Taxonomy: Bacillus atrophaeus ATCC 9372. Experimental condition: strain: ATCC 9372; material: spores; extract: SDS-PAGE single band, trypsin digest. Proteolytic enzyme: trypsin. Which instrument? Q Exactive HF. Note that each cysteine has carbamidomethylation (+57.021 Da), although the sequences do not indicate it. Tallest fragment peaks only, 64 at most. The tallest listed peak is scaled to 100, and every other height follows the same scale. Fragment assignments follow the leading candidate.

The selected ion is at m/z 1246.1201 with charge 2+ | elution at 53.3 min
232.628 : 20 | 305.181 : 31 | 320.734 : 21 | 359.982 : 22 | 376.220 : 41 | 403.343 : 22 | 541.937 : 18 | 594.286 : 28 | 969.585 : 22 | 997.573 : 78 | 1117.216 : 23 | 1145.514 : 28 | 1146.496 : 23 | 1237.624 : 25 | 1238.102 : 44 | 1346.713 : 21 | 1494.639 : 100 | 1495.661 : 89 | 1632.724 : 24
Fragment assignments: [(1494.639, "y14"), (997.573, "b9"), (376.220, "y4"), (305.181, "y3"), (594.286, "y6"), (1145.514, "y11"), (1237.624, "parent-NH3(2+)"), (969.585, "a9"), (1346.713, "b12")]
Proposed peptide: AKVLYITAHPHDEATSYSMATGK [60%]